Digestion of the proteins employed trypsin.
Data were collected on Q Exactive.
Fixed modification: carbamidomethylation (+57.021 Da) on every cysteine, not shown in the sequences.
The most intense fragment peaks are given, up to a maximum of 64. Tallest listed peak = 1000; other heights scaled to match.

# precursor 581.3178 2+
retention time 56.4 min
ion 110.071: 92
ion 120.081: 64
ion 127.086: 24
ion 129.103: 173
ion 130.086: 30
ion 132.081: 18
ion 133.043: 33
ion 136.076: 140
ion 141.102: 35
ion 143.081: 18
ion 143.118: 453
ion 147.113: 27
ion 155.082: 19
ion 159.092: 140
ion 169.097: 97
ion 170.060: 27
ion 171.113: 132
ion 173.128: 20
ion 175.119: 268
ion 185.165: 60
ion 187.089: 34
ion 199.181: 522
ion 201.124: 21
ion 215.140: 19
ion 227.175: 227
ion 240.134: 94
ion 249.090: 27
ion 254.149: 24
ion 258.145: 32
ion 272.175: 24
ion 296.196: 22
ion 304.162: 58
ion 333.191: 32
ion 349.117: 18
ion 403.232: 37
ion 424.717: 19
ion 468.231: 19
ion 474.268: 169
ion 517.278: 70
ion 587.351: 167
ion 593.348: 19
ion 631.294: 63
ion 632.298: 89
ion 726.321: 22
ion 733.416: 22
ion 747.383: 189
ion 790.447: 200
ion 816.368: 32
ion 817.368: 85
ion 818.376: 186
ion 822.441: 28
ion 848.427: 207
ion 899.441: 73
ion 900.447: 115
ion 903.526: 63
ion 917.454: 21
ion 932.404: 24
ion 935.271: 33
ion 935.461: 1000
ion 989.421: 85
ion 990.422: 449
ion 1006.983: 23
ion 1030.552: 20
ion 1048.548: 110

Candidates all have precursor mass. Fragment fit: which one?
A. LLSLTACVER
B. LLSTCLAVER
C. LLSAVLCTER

The answer is B. Per candidate, the matched b and y ions number 9 for A, 12 for B and 8 for C.

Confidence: 99%
Ions assigned:
y1+ +R	175.119
y2+ +E	304.162
y3+ +V	403.232
y4+ +A	474.268
y5+ +L	587.351
y6+ +C	747.383
y7+ +T	848.427
y7++	424.717
y8+ +S	935.461
y8++	468.231
y9+ +L	1048.548
b2+ +LL	227.175
y8-H2O+	917.454
b3-H2O+	296.196
a2+	199.181
internal-AV-CO	143.118
internal-AV	171.113
internal-LS-CO	173.128
internal-LS	201.124
internal-STC	349.117
C(cam) immonium	133.043